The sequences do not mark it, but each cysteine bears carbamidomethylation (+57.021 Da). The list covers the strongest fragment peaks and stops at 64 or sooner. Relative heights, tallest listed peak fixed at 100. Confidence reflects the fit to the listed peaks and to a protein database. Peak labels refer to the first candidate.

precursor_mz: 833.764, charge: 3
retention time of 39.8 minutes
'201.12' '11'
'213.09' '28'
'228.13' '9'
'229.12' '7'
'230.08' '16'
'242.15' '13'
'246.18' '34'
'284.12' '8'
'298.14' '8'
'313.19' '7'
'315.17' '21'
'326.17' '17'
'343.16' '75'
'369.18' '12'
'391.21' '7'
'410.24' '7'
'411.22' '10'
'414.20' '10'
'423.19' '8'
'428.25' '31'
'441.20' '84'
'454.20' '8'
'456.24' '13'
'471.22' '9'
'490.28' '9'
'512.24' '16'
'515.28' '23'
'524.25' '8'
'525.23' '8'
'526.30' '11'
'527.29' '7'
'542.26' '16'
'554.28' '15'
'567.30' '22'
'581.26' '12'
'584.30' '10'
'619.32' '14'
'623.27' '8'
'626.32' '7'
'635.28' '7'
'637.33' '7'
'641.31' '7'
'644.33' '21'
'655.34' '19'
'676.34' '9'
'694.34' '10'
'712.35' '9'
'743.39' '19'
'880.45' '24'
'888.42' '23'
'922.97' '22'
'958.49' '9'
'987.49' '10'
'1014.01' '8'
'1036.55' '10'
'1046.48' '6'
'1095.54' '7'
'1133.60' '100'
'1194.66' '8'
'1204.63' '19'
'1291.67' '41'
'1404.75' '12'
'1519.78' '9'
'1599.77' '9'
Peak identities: 246.18 -> y2 +VK; 515.28 -> y5 +GPD; 644.33 -> y6 +E; 743.39 -> y7 +V; 880.45 -> y8 +H; 1036.55 -> y10 +GV; 1133.60 -> y11 +P; 567.30 -> y11^2; 1204.63 -> y12 +A; 1291.67 -> y13 +S; 1404.75 -> y14 +I; 1519.78 -> y15 +D; 922.97 -> y18^2 +PDL; 958.49 -> y19^2 +A; 228.13 -> b3 +LGG; 343.16 -> b4 +D; 456.24 -> b5 +I; 584.30 -> b6 +Q; 655.34 -> b7 +A; 1095.54 -> b11; 626.32 -> y6-18; 1014.01 -> y20-17^2; 637.33 -> b7-18; 315.17 -> a4; 428.25 -> a5; 201.12 -> IS internal; 213.09 -> PD internal; 229.12 -> DI internal; 230.08 -> GGD internal; 242.15 -> IQ internal; 284.12 -> APD internal; 313.19 -> IQA internal; 326.17 -> PDL internal; 369.18 -> GPDV internal; 391.21 -> PGVH internal; 410.24 -> IQAP internal; 414.20 -> GDIQ internal; 441.20 -> PDLD internal; 490.28 -> PGVHV internal; 554.28 -> PDLDI internal; 619.32 -> PGVHVE internal; 641.31 -> PDLDIS internal
Rank 1: LGGDIQAPDLDISAPGVHVEGPDVK
Posterior probability: 99%
Chemical formula: C109H175N29O38 | Calculated monoisotopic mass: 2498.2653 Da | Matched intensity: 79% | Residues whose order the peaks leave open: L1-G3, P8-L10, G16-V17, G21-D23, V24-K25

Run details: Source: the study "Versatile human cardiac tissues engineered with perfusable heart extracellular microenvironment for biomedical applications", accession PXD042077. Sample origin: Sus scrofa domesticus. Sample conditions: material: decellularized heart extracellular matrix hydrogel. Digestion was done with trypsin. Data were collected with HCD fragmentation on Q Exactive HF.